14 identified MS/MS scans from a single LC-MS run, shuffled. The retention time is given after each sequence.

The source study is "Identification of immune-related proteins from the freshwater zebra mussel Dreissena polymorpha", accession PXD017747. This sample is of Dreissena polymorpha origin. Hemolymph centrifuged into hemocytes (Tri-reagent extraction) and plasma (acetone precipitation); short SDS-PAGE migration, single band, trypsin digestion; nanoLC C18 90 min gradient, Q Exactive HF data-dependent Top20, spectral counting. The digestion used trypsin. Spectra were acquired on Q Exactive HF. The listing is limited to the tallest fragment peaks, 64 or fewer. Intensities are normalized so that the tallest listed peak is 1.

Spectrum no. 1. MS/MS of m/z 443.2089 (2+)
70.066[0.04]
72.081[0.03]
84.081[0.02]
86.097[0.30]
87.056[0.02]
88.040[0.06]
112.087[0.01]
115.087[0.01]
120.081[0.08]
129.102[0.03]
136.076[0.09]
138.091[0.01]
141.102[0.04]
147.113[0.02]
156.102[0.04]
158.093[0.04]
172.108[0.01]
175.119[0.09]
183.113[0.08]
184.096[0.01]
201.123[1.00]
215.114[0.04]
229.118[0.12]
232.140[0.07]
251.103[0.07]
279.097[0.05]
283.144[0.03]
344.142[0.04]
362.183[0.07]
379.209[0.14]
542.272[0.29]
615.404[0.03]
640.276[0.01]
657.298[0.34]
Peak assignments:
ion	m/z
a2	201.123
y5	657.298
imm. L/I	86.097
y4	542.272
y3	379.209
b2	229.118
y1	175.119
imm. Y	136.076
imm. F	120.081
y3-NH3	362.183
internal DY-CO	251.103
y2	232.140
a1	88.040
internal DY	279.097
y1-NH3	158.093
b3	344.142
y2-NH3	215.114
y5-NH3	640.276
imm. R-NH3	112.087
What it could be:
1. DLDYFGR, probability 99%
Eluted at 59.2 min

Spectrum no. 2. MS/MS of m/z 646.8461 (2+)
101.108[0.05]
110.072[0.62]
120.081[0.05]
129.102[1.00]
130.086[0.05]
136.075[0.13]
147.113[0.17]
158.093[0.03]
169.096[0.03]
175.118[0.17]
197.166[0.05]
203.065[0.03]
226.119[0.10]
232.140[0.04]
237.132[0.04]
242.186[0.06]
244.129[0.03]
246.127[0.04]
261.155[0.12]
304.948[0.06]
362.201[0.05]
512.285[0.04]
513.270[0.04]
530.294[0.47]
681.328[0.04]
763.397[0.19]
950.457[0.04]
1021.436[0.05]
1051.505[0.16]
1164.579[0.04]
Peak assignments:
ion	m/z
y1-H2O	129.102
y5	530.294
b7	763.397
y1	147.113
y10	1051.505
y2	261.155
b2	242.186
y3	362.201
y1-NH3	130.086
a1	101.108
imm. F	120.081
y5-NH3	513.270
y9	950.457
y5-H2O	512.285
y11	1164.579
y2-NH3	244.129
What it could be:
1. KLTGTFDPATNK, probability 99%
Eluted at 31.4 min

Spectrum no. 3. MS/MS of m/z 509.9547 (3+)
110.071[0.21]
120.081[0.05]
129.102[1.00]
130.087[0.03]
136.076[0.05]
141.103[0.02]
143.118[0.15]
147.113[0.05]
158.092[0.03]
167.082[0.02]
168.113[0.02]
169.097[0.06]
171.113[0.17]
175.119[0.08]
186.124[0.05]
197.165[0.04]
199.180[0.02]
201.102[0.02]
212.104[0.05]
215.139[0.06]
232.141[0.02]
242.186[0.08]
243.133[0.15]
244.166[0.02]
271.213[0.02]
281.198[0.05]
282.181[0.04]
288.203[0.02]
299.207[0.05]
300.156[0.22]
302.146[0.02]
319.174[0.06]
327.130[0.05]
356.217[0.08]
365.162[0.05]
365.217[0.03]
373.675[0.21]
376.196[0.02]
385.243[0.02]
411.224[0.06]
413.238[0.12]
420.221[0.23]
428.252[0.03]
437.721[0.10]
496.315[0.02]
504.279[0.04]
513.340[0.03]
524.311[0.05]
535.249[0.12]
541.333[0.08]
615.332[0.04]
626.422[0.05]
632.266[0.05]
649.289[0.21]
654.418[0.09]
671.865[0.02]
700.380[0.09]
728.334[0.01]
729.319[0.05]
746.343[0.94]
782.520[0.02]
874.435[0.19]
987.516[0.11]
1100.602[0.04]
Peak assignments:
ion	m/z
y7	746.343
y4	420.221
internal GIE	300.156
y6	649.289
y7²⁺	373.675
y8	874.435
internal GI	171.113
internal GI-CO	143.118
internal IE	243.133
y5	535.249
internal GIEL	413.238
y9	987.516
y8²⁺	437.721
y13²⁺	700.380
b6	654.418
internal LK	242.186
b5	541.333
y1	175.119
internal IEL	356.217
b2-NH3	169.097
y3	319.174
internal IE-CO	215.139
b4-NH3	411.224
y7-NH3²⁺	365.162
b3-H2O	281.198
y7-NH3	729.319
internal PND	327.130
b5-NH3	524.311
b3	299.207
a6	626.422
b2	186.124
internal PN	212.104
y6-NH3	632.266
y11²⁺	615.332
parent-NH3³⁺	504.279
b3-NH3	282.181
y10	1100.602
a5	513.340
b4	428.252
y1-NH3	158.092
y2	232.141
b7	782.520
a3	271.213
b2-H2O	168.113
y3-NH3	302.146
b3-H2O²⁺	141.103
y12²⁺	671.865
y7-H2O	728.334
What it could be:
1. KGIELLKPNDTSGR, probability 99%
Eluted at 33.0 min

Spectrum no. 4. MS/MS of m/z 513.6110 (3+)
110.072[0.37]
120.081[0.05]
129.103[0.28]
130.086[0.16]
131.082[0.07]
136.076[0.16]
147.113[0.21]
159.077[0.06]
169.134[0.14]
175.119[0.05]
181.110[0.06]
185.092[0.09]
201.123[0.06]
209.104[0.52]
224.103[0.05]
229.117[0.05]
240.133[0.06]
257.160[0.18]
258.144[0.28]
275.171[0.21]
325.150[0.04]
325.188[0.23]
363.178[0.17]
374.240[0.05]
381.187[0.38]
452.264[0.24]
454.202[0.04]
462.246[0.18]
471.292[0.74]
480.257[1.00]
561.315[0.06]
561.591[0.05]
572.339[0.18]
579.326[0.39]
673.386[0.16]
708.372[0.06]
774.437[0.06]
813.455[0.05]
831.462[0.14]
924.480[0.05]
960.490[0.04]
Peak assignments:
ion	m/z
b5	480.257
y4	471.292
b2	209.104
b6	579.326
b4	381.187
imm. H	110.072
y1-H2O	129.103
y2-NH3	258.144
a5	452.264
internal PVQ	325.188
y2	275.171
y1	147.113
y5	572.339
b5-H2O	462.246
y2-H2O	257.160
b4-H2O	363.178
y6	673.386
y1-NH3	130.086
y8	831.462
internal GT-CO	131.082
internal GT	159.077
a2	181.110
y7	774.437
b7	708.372
internal VE-CO	201.123
b6-H2O	561.315
internal VE	229.117
y3	374.240
y8-H2O	813.455
y9	960.490
What it could be:
1. HATAVVEGTTTPVQK, probability 99%
Eluted at 25.6 min

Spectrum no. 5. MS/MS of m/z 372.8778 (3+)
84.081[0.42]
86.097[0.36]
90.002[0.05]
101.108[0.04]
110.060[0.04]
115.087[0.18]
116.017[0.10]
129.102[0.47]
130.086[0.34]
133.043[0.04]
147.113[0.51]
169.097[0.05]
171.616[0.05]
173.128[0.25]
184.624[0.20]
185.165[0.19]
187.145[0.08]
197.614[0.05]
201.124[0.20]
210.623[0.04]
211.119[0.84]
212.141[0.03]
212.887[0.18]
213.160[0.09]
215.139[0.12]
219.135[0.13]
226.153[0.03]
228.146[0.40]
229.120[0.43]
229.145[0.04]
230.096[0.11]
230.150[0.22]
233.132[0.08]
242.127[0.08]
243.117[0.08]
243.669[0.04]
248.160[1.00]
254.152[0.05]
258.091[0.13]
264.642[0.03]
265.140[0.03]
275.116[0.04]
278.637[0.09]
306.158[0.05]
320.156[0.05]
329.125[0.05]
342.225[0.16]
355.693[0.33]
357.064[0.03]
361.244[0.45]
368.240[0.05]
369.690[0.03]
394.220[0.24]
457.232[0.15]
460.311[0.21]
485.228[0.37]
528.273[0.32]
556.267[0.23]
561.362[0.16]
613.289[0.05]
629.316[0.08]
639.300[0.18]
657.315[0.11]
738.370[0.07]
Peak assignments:
ion	m/z
y2	248.160
b2-NH3	211.119
y1	147.113
y1-H2O	129.102
y3	361.244
imm. K-NH3	84.081
b2	228.146
b4	485.228
imm. L/I	86.097
y1-NH3	130.086
a5	528.273
internal TV-CO	173.128
b5	556.267
y2-H2O	230.150
y4	460.311
internal TV	201.124
internal VI-CO	185.165
b6-H2O	639.300
y5	561.362
a4	457.232
internal PC[Carbamidomethyl]	258.091
internal IT	215.139
internal PC[Carbamidomethyl]-CO	230.096
b6	657.315
b5²⁺	278.637
internal VI	213.160
b4²⁺	243.117
a6	629.316
internal IT-CO	187.145
b7-H2O	738.370
b6-H2O²⁺	320.156
internal PC[Carbamidomethyl]A	329.125
imm. K	101.108
imm. C(cam)	133.043
b7-H2O²⁺	369.690
What it could be:
1. ARPC[Carbamidomethyl]ATVITK, probability 99%
Eluted at 20.3 min

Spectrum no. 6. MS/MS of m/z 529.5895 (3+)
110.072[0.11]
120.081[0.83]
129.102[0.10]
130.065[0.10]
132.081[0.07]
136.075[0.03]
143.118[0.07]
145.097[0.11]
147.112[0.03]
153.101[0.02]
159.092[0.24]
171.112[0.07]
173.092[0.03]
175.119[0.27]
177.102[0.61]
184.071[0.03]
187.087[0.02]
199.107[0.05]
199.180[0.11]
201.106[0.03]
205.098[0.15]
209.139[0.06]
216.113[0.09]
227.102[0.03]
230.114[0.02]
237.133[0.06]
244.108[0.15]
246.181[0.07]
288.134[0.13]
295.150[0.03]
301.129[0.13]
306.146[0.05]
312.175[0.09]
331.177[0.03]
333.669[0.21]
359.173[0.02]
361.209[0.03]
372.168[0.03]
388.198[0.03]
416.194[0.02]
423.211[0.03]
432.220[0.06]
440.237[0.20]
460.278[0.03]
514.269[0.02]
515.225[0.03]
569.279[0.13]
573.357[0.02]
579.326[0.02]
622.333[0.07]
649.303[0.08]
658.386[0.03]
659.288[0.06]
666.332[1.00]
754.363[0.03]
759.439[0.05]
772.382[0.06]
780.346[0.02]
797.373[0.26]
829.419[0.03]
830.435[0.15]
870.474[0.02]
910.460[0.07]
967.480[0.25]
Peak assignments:
ion	m/z
y5	666.332
imm. F	120.081
a2	177.102
y1	175.119
y6	797.373
y8	967.480
imm. W	159.092
y5²⁺	333.669
y3	440.237
b2	205.098
internal GW	244.108
internal GWG	301.129
b3-H2O	288.134
y4	569.279
internal TA-CO	145.097
imm. H	110.072
y2	312.175
internal GW-CO	216.113
y5-NH3	649.303
internal GL	171.112
y7	910.460
internal GL-CO	143.118
b8-H2O	772.382
b7-H2O	659.288
b3	306.146
internal PE-CO	199.107
internal AGWG	372.168
internal PE	227.102
y2-NH3	295.150
internal TA	173.092
y3-NH3	423.211
internal TAG	230.114
b2-H2O	187.087
b4-H2O	359.173
y6-NH3	780.346
b5-H2O	416.194
What it could be:
1. GFTAGWGLMPEQHR, probability 99%
Eluted at 63.6 min

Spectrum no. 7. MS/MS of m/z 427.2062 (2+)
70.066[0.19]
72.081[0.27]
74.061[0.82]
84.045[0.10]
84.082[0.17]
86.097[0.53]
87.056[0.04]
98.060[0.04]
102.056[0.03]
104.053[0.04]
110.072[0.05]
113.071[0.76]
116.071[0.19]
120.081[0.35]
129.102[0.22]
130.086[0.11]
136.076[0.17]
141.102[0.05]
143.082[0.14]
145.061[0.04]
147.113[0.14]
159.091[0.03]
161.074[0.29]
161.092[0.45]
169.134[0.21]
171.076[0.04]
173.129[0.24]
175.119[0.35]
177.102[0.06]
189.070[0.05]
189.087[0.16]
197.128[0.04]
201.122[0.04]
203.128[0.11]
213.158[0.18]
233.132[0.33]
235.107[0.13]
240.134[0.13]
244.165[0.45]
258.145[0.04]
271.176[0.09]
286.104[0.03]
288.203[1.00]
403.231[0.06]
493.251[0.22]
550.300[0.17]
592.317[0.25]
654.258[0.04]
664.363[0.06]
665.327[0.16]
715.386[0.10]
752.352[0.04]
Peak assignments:
ion	m/z
y2	288.203
a1	74.061
imm. L/I	86.097
a2	161.092
imm. F	120.081
y1	175.119
y4	550.300
b2	189.087
y5	665.327
y2-NH3	271.176
y3	403.231
y6	752.352
b2-H2O	171.076
b3-H2O	286.104
What it could be:
1. TSDFDIR, probability 99%
Eluted at 39.3 min

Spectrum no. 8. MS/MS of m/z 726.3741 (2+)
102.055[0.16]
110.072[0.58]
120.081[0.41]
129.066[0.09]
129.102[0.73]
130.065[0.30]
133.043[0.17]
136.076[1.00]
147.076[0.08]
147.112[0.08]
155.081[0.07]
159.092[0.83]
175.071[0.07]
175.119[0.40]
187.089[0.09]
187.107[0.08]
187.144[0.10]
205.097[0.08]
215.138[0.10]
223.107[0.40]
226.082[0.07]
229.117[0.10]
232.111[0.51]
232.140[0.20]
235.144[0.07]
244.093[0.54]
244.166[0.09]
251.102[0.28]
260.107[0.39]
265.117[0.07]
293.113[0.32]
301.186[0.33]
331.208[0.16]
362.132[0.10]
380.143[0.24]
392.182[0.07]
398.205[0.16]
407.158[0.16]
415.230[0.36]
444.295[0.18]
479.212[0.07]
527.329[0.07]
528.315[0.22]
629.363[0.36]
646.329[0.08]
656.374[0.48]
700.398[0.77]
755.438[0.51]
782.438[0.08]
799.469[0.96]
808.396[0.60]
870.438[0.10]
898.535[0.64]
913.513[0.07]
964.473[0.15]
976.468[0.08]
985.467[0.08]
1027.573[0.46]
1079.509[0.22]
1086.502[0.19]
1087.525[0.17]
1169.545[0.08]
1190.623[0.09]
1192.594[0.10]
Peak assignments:
ion	m/z
imm. Y	136.076
y8	799.469
y7	700.398
y1-H2O	129.102
y9	898.535
b3-H2O	244.093
y10	1027.573
y6	629.363
y4	415.230
y3	301.186
internal SYE	380.143
y5	528.315
imm. E	102.055
b4-H2O	407.158
y4-NH3	398.205
internal SYE-H2O	362.132
y2	244.166
a2	147.076
y8-NH3	782.438
y1	147.112
b2	175.071
internal SYEV	479.212
internal YEV	392.182
What it could be:
1. SSSYEVVATLNGPK, probability 99%
Eluted at 53.7 min

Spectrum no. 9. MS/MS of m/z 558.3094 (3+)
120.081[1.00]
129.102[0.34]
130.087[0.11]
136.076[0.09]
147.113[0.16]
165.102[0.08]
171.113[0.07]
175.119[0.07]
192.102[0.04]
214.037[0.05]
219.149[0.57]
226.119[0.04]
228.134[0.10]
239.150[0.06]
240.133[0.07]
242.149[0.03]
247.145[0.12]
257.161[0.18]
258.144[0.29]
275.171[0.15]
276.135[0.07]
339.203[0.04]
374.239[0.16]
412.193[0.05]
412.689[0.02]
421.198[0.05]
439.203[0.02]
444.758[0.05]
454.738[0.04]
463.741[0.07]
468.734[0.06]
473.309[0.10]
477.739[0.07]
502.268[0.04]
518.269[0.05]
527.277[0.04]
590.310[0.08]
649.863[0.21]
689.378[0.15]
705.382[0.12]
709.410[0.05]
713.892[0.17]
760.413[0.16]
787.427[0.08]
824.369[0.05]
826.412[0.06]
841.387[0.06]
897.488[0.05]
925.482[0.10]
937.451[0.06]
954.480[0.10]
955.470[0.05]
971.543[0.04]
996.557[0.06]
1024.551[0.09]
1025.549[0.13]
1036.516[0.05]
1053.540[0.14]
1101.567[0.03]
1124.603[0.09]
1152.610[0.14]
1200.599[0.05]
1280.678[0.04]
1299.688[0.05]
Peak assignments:
ion	m/z
imm. F	120.081
a2	219.149
y1-H2O	129.102
y2-NH3	258.144
y12²⁺	649.863
y2-H2O	257.161
y13²⁺	713.892
y1	147.113
y3	374.239
y2	275.171
b2	247.145
y13-NH3²⁺	705.382
y1-NH3	130.087
y4	473.309
internal VQ	228.134
y14²⁺	787.427
internal FQ	276.135
b12	1299.688
y9	971.543
What it could be:
1. VFQGNRPSNSIVVQK, probability 99%
Eluted at 32.8 min

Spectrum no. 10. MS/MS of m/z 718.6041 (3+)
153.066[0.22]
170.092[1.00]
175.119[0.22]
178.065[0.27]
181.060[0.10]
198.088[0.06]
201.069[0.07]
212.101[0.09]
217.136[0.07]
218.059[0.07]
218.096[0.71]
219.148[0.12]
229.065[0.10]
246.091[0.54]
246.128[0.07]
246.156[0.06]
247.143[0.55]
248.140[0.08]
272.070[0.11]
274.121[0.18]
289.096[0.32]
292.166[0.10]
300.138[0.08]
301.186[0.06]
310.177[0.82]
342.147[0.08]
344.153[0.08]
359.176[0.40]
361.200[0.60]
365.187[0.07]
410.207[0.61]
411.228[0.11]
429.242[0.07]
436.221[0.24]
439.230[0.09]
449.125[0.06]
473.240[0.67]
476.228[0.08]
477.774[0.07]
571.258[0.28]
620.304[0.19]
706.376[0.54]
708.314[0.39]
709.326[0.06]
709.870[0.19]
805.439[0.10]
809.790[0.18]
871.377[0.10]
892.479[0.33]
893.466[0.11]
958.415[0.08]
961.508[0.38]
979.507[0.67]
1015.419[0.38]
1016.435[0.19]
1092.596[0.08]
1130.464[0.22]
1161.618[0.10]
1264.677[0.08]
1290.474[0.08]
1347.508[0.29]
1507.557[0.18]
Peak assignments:
ion	m/z
y2	310.177
a2	218.096
b2	246.091
b3	359.176
y5	708.314
y8	1015.419
y11	1347.508
y4	571.258
y9	1130.464
y12	1507.557
y13-NH3²⁺	809.790
y3	411.228
y6	871.377
y2-H2O	292.166
b2-NH3	229.065
y10	1290.474
y7	958.415
b3-NH3	342.147
internal C[Carbamidomethyl]QC[Carbamidomethyl]	449.125
What it could be:
1. NMLC[Carbamidomethyl]QC[Carbamidomethyl]GC[Carbamidomethyl]DGSYHC[Carbamidomethyl]TYK, probability 99%
Eluted at 36.2 min

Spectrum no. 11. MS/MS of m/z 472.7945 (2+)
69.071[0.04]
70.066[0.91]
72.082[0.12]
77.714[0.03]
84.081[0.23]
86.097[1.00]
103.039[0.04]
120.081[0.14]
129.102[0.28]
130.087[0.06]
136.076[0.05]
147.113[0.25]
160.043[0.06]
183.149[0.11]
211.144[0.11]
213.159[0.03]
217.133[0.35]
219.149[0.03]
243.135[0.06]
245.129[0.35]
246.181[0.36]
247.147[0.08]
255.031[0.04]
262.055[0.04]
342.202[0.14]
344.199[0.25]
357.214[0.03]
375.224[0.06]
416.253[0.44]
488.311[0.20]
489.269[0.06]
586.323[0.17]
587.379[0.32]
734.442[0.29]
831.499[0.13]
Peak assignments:
ion	m/z
imm. L/I	86.097
imm. P	70.066
y7²⁺	416.253
y2	246.181
internal PF	245.129
internal PF-CO	217.133
y5	587.379
y6	734.442
y1-H2O	129.102
internal PFV	344.199
y1	147.113
imm. K-NH3	84.081
y4	488.311
internal PFVIE	586.323
internal VIE	342.202
imm. F	120.081
y7	831.499
imm. V	72.082
b2	211.144
a2	183.149
y1-NH3	130.087
internal IE	243.135
y3	375.224
internal FVIE	489.269
y3-H2O	357.214
internal VI	213.159
What it could be:
1. IPFVIEVK, probability 99%
Eluted at 70.8 min

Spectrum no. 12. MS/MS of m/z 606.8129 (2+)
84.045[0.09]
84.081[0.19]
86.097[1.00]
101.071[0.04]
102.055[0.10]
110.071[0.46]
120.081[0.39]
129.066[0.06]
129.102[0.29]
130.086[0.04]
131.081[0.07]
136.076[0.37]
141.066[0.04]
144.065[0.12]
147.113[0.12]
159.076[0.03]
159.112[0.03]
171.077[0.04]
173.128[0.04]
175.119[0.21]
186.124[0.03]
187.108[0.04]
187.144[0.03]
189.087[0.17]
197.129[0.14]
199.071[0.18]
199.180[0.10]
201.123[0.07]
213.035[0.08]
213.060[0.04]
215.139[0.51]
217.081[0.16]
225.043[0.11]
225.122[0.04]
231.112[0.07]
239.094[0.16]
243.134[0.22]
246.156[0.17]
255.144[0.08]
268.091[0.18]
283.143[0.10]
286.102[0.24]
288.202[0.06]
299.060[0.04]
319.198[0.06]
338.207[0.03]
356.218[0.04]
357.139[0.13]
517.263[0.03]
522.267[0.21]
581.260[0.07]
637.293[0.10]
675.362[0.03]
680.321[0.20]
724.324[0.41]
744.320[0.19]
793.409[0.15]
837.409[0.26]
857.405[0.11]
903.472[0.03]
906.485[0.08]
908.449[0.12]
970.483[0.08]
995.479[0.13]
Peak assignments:
ion	m/z
imm. L/I	86.097
a2	215.139
imm. Y	136.076
y1-H2O	129.102
b2	243.134
y6-CH4SO	680.321
imm. K-NH3	84.081
y6	744.320
y7-CH4SO	793.409
b8	995.479
y1	147.113
y7	857.405
a1	102.055
imm. E-H2O	84.045
y8	970.483
y5	581.260
y2-NH3	201.123
y3	319.198
y1-NH3	130.086
b2-H2O	225.122
b3	356.218
y5-CH4SO	517.263
b3-H2O	338.207
What it could be:
1. ELLLYM[Oxidation]DTAK, probability 99%
Eluted at 57.7 min

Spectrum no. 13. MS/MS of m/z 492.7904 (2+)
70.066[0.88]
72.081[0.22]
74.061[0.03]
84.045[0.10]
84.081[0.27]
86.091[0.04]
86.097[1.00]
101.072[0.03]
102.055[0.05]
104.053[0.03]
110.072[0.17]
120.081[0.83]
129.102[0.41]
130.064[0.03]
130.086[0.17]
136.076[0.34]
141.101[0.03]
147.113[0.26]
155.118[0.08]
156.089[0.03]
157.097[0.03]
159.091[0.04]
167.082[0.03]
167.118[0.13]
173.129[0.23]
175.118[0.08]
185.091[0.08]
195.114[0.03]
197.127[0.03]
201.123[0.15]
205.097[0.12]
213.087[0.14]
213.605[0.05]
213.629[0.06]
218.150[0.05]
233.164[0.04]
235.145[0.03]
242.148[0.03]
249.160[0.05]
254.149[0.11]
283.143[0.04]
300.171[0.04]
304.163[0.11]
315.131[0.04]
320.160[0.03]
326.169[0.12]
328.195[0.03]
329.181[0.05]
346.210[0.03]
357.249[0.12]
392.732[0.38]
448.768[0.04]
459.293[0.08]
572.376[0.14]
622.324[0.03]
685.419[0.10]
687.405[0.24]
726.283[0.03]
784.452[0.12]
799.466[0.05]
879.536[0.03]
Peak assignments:
ion	m/z
imm. L/I	86.097
imm. P	70.066
y1-H2O	129.102
y7²⁺	392.732
imm. K-NH3	84.081
y1	147.113
y6	687.405
a2	173.129
y1-NH3	130.086
b2	201.123
y5	572.376
internal PD	213.087
y7	784.452
internal PDL	326.169
imm. Q-NH3	84.045
internal SP	185.091
y4	459.293
y3-NH3	329.181
y2	218.150
imm. Q	101.072
y3-H2O	328.195
internal SP-CO	157.097
internal SP-H2O	167.082
y3	346.210
internal LQ	242.148
What it could be:
1. LSPDLLQAK, probability 99%
Eluted at 52.0 min

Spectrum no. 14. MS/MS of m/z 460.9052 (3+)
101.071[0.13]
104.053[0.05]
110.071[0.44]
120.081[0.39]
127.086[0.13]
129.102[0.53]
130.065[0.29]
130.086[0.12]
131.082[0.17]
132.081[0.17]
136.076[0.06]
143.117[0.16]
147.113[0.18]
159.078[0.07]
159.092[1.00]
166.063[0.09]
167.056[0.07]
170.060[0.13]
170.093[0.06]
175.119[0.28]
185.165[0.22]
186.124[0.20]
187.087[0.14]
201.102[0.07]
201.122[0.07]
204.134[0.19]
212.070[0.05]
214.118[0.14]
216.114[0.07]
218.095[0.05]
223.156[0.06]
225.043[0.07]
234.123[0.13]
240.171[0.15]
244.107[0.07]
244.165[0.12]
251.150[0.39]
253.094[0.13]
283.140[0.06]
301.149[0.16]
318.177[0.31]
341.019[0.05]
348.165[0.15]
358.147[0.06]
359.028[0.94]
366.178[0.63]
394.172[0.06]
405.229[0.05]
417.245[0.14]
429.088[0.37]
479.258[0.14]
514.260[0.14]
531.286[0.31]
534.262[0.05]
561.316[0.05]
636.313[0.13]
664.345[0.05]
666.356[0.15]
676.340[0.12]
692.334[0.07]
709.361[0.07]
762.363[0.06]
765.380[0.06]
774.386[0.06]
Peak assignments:
ion	m/z
imm. W	159.092
b3	366.178
y1-H2O	129.102
imm. H	110.071
b2	251.150
y3	318.177
y5	531.286
y2-H2O	186.124
y2	204.134
y1	147.113
y3-NH3	301.149
b3-H2O	348.165
b4	479.258
y4	417.245
y5-NH3	514.260
imm. Q	101.071
y1-NH3	130.086
a2	223.156
y7	774.386
b6	664.345
What it could be:
1. LHDIQGWNVNGK, probability 99%
Eluted at 41.9 min